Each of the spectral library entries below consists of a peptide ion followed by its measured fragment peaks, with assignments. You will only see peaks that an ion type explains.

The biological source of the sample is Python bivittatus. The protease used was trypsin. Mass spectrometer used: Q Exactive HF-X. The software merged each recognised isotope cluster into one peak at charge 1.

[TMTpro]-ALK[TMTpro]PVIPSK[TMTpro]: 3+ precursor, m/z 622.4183
197.1283 : 5 "internal PV"; 305.2141 : 22 "tag ion"; 348.2563 : 6 "a1"; 376.2515 : 27 "b1"; 451.3199 : 24 "y1"; 489.3356 : 17 "b2"; 538.3520 : 9 "y2"; 635.4048 : 100 "y3"
742.5151 : 4 "internal LK[TMTpro]PV"; 748.4890 : 16 "y4"; 893.6430 : 11 "a3"; 921.6375 : 42 "b3"; 944.6097 : 23 "y6"; 1018.6898 : 4 "b4"; 1089.7651 : 24 "a5"; 1117.7588 : 43 "b5"
1202.8481 : 9 "a6"; 1230.8431 : 35 "b6"; 1376.9122 : 5 "y7"
Est. probability: 0.99